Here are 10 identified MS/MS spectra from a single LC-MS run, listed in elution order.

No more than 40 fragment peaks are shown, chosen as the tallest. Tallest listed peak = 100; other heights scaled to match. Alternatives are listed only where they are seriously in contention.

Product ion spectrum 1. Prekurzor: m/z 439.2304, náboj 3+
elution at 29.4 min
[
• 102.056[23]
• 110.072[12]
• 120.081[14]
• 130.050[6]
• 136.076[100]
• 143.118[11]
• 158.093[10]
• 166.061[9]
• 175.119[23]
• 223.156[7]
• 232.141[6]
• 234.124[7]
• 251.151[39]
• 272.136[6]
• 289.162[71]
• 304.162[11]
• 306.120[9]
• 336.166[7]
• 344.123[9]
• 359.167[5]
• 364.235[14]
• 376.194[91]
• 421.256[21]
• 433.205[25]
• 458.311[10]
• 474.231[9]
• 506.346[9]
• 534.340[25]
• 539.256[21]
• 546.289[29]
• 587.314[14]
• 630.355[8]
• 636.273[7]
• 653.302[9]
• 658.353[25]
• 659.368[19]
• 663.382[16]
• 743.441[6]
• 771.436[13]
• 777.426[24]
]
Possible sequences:
* IHIGLENYSGGR [99%]
Calculated mass: 1314.6680 Da
Share of listed intensity explained: 69%
Matched peaks:
136.076 → Y immonium
376.194 → y4
289.162 → y3
251.151 → b2
534.340 → b5
777.426 → b7
175.119 → y1
102.056 → E immonium
539.256 → y5
421.256 → b4
663.382 → b6
364.235 → b3
110.072 → H immonium
158.093 → y1-NH3
506.346 → a5
653.302 → y6
636.273 → y6-NH3
223.156 → a2
232.141 → y2
272.136 → y3-NH3
359.167 → y4-NH3

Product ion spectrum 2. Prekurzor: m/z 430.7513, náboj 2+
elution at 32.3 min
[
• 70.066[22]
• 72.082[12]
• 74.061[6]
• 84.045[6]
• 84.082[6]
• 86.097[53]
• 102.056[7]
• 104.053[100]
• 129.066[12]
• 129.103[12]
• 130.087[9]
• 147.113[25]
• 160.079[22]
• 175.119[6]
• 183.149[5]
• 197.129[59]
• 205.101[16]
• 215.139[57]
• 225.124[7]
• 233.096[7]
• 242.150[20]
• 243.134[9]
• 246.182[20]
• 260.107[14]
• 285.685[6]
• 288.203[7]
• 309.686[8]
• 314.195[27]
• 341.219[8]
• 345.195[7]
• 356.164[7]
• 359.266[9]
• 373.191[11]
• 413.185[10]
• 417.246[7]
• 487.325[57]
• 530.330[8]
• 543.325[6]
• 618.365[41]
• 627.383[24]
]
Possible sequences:
* EIMGALVK [99%]
Calculated mass: 859.4837 Da
Share of listed intensity explained: 69%
Matched peaks:
104.053 → M immonium
487.325 → y5
215.139 → a2
86.097 → L/I immonium
618.365 → y6
147.113 → y1
246.182 → y2
242.150 → internal GAL
260.107 → internal MGA
129.103 → y1-H2O
129.066 → internal GA
72.082 → V immonium
373.191 → internal IMGA
413.185 → b4-H2O
130.087 → y1-NH3
359.266 → y3
243.134 → b2
309.686 → y6 2+
341.219 → internal GALV
225.124 → b2-H2O
102.056 → a1
356.164 → b3-H2O
84.082 → K-NH3 immonium
84.045 → E-H2O immonium

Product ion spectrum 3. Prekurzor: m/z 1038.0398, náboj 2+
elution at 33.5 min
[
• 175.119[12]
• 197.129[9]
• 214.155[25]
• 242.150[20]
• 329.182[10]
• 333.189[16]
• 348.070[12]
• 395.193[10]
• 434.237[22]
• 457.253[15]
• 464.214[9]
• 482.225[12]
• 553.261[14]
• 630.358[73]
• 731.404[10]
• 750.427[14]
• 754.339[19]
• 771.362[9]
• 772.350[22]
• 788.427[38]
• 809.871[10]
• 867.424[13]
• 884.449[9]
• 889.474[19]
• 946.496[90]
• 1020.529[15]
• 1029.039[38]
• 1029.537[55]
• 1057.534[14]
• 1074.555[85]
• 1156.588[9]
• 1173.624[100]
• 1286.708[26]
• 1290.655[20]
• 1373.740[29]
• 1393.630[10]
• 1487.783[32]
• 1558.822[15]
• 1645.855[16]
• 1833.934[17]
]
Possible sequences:
* QLSTSANSIVQGTGTPVTSAR [99%]
Calculated mass: 2074.0655 Da
Share of listed intensity explained: 83%
Matched peaks:
1173.624 → y12
946.496 → y10
1074.555 → y11
630.358 → y6
1029.537 → parent-NH3 2+
1029.039 → parent-H2O 2+
788.427 → y8
1487.783 → y15
1373.740 → y14
1286.708 → y13
214.155 → a2
434.237 → y4
772.350 → b8-NH3
242.150 → b2
889.474 → y9
1833.934 → y19
1645.855 → y17
333.189 → y3
1558.822 → y16
1057.534 → y11-NH3
175.119 → y1
329.182 → b3
731.404 → y7
1156.588 → y12-NH3
197.129 → internal PV
884.449 → b9-H2O
771.362 → b8-H2O

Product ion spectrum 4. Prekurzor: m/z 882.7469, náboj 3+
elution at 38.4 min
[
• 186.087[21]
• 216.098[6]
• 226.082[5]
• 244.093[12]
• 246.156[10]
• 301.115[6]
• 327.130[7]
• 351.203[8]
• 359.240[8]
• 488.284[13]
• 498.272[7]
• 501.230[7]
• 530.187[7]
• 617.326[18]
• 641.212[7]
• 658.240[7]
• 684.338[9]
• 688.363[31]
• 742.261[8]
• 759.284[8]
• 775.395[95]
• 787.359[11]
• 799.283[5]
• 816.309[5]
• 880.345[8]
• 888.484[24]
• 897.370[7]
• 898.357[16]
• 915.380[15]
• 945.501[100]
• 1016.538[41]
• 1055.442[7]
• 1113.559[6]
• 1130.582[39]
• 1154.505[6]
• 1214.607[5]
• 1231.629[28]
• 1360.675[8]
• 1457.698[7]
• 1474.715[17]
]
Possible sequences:
* NADNDQTGVGTVNETNAGLSAEELAR [99%]
Calculated mass: 2645.2165 Da
Share of listed intensity explained: 89%
Matched peaks:
945.501 → y9
775.395 → y7
1016.538 → y10
1130.582 → y11
688.363 → y6
1231.629 → y12
888.484 → y8
186.087 → b2
617.326 → y5
1474.715 → y14
898.357 → b9-NH3
915.380 → b9
488.284 → y4
244.093 → internal DQ
246.156 → y2
359.240 → y3
1360.675 → y13
742.261 → b7-NH3
897.370 → b9-H2O
1055.442 → b11-H2O
1457.698 → y14-NH3
641.212 → b6-NH3
658.240 → b6
530.187 → b5
216.098 → internal TN
1154.505 → b12-H2O
301.115 → b3
1113.559 → y11-NH3
1214.607 → y12-NH3
816.309 → b8
799.283 → b8-NH3

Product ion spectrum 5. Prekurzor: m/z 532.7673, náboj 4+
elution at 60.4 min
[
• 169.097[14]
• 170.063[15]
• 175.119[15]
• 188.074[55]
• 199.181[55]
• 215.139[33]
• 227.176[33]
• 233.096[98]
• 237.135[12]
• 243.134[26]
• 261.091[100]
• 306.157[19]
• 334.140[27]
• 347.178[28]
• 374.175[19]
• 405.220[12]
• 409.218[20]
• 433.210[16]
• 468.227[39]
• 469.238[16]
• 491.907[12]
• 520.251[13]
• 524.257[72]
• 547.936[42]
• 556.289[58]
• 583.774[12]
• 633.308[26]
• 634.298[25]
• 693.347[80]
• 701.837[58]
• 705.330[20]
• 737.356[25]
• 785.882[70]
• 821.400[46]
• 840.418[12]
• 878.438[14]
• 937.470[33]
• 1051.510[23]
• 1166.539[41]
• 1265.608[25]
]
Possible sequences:
* MELIAPAHVDNPFHFSFR [99%]
Calculated mass: 2127.0360 Da
Share of listed intensity explained: 89%
Matched peaks:
261.091 → b2
233.096 → a2
693.347 → y5
524.257 → y13 3+
785.882 → y13 2+
556.289 → y4
701.837 → y11 2+
199.181 → internal LI-CO
821.400 → y14 2+
547.936 → y14 3+
1166.539 → y9
468.227 → y11 3+
937.470 → y7
215.139 → internal EL-CO
227.176 → internal LI
347.178 → y5 2+
633.308 → y10 2+
243.134 → internal EL
737.356 → y12 2+
634.298 → internal PAHVDN
1265.608 → y10
1051.510 → y8
409.218 → y3
374.175 → b3
306.157 → internal PAH
469.238 → y7 2+
175.119 → y1
169.097 → internal AP
520.251 → internal PAHVD
840.418 → y6
405.220 → internal PAHV
583.774 → y9 2+
491.907 → y12 3+
237.135 → internal HV

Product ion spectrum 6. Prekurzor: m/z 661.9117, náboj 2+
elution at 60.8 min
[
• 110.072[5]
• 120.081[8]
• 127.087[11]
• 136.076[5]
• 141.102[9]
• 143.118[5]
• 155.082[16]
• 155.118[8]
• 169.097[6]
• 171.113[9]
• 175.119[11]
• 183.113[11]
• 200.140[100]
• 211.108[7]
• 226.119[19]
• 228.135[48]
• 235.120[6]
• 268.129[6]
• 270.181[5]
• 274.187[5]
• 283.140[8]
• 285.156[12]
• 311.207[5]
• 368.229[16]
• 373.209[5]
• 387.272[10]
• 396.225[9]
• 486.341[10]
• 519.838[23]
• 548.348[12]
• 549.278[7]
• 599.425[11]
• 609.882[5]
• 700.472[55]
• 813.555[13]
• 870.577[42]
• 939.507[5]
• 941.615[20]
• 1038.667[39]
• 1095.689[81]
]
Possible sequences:
* NIGPAGITLVIVR [99%]
Calculated mass: 1321.8082 Da
Share of listed intensity explained: 85%
Matched peaks:
200.140 → a2
1095.689 → y11
700.472 → y6
228.135 → b2
870.577 → y8
1038.667 → y10
519.838 → y10 2+
941.615 → y9
226.119 → internal GPA
155.082 → internal GP
813.555 → y7
285.156 → b3
548.348 → y11 2+
175.119 → y1
599.425 → y5
127.087 → internal GP-CO
486.341 → y4
387.272 → y3
171.113 → internal IG
141.102 → internal PA-CO
283.140 → internal GPAG
211.108 → b2-NH3
169.097 → internal PA
268.129 → b3-NH3
143.118 → internal IG-CO
274.187 → y2

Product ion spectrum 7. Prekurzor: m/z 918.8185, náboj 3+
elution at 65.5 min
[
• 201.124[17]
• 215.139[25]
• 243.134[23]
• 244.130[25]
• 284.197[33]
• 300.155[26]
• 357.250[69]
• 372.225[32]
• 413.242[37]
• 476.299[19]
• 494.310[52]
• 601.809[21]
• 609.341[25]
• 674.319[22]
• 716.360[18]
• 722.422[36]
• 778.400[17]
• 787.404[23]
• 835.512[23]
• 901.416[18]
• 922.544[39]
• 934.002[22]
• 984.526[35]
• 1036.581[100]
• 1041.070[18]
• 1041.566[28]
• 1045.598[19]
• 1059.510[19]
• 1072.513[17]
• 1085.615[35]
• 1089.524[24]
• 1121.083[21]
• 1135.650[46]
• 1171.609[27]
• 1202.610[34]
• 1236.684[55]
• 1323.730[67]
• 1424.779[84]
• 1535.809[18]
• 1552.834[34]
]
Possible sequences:
* IGIETC[Carbamidomethyl]LTSNLQTSTVNSLLDHPLK [99%]
Calculated mass: 2753.4269 Da
Share of listed intensity explained: 79%
Matched peaks:
1036.581 → y9
1424.779 → y13
357.250 → y3
1323.730 → y12
494.310 → y4
1135.650 → y10
922.544 → y8
413.242 → b4
722.422 → y6
984.526 → y18 2+
1552.834 → y14
1202.610 → b11
284.197 → b3
1041.566 → y19 2+ iso1
1171.609 → y21 2+
300.155 → internal GIE
215.139 → internal LT
609.341 → y5
1089.524 → b10
835.512 → y7
787.404 → b7
243.134 → internal IE
674.319 → b6
934.002 → y17 2+
1121.083 → y20 2+
476.299 → y4-H2O
1535.809 → y14-NH3
1041.070 → y19 2+
201.124 → internal TV

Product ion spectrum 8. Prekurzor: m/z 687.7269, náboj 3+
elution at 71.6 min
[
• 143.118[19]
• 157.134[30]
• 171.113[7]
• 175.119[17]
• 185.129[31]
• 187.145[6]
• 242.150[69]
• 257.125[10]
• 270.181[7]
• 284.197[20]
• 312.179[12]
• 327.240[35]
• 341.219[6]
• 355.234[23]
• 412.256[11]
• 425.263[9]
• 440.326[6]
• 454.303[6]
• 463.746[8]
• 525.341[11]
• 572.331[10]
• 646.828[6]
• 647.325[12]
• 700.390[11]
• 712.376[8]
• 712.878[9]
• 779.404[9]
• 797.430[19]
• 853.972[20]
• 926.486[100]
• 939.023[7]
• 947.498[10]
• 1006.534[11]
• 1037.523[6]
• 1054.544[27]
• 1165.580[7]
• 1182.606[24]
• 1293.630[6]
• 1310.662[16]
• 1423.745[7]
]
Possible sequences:
* LAGILGLLQQQPEQFLHR [99%]
Calculated mass: 2060.1531 Da
Share of listed intensity explained: 92%
Matched peaks:
926.486 → y7
242.150 → b3
327.240 → a4
185.129 → b2
157.134 → a2
1054.544 → y8
1182.606 → y9
355.234 → b4
284.197 → internal GIL
853.972 → y14 2+
143.118 → internal GI-CO
797.430 → y13 2+
175.119 → y1
1310.662 → y10
312.179 → y2
647.325 → y10-NH3 2+
525.341 → b6
700.390 → y5
412.256 → internal GLLQ
572.331 → y4
257.125 → internal QQ
425.263 → y3
712.878 → y11 2+ iso1
463.746 → y7 2+
712.376 → y11 2+
939.023 → y16 2+
1165.580 → y9-NH3
171.113 → internal GI
1423.745 → y11
1037.523 → y8-NH3
646.828 → y10-H2O 2+
1293.630 → y10-NH3
341.219 → internal GILG

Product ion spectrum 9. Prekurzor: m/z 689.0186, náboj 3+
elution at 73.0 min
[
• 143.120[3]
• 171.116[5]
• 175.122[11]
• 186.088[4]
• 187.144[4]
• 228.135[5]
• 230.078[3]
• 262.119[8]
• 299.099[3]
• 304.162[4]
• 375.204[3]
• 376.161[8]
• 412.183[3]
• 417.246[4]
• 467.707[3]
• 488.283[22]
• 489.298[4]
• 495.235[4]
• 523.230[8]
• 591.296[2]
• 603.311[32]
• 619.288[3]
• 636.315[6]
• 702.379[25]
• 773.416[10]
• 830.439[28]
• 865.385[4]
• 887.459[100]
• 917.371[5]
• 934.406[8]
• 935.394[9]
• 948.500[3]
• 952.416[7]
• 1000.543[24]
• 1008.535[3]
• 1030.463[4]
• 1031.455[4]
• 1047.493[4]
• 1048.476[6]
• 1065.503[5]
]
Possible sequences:
* FNNFINDSLLGGAVDALER [99%]
Calculated mass: 2064.0276 Da
Share of listed intensity explained: 91%
Matched peaks:
887.459 → y9
603.311 → y5
830.439 → y8
702.379 → y6
1000.543 → y10
488.283 → y4
175.122 → y1
773.416 → y7
935.394 → b8-NH3
376.161 → b3
262.119 → b2
523.230 → b4
934.406 → b8-H2O
952.416 → b8
636.315 → b5
1048.476 → b9-NH3
228.135 → internal IN
171.116 → internal LG
1065.503 → b9
304.162 → y2
186.088 → internal GGA
417.246 → y3
865.385 → b7
1047.493 → b9-H2O
495.235 → a4
619.288 → b5-NH3
143.120 → internal LG-CO
230.078 → internal ND
375.204 → internal NFI

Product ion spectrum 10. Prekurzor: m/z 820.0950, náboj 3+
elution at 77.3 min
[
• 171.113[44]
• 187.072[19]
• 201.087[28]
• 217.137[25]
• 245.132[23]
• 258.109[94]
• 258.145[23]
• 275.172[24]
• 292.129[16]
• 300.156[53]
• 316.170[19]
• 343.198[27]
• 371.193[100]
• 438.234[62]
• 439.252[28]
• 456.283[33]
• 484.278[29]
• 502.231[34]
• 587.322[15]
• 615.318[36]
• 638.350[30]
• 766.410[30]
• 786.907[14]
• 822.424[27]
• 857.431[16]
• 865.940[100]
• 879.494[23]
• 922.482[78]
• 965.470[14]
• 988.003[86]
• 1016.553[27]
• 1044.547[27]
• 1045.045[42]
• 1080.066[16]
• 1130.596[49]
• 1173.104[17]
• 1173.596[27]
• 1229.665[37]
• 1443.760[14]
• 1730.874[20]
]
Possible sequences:
* IGEALMISAEDVVNHIQSIYQK [99%]
Calculated mass: 2457.2574 Da
Share of listed intensity explained: 95%
Matched peaks:
371.193 → b4
865.940 → y15 2+
258.109 → internal GEA
988.003 → y17 2+
922.482 → y16 2+
438.234 → y3
300.156 → b3
1130.596 → y9
171.113 → b2
1045.045 → y18 2+ iso1
1229.665 → y10
615.318 → b6
456.283 → a5
766.410 → y6
638.350 → y5
484.278 → b5
201.087 → internal EA
1044.547 → y18 2+
822.424 → y14 2+
1016.553 → y8
1173.596 → y21 2+ iso1
343.198 → a4
217.137 → internal LM-CO
275.172 → y2
245.132 → internal LM
258.145 → y2-NH3
879.494 → y7
1730.874 → y15
187.072 → internal GE
316.170 → internal ALM
1173.104 → y21 2+
292.129 → internal YQ
857.431 → y15-NH3 2+
1080.066 → y19 2+
587.322 → a6
786.907 → y13 2+
1443.760 → y12

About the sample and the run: Derived from Photorhabdus laumondii. Proteins were cut into peptides with trypsin. Instrument for these spectra: Q Exactive.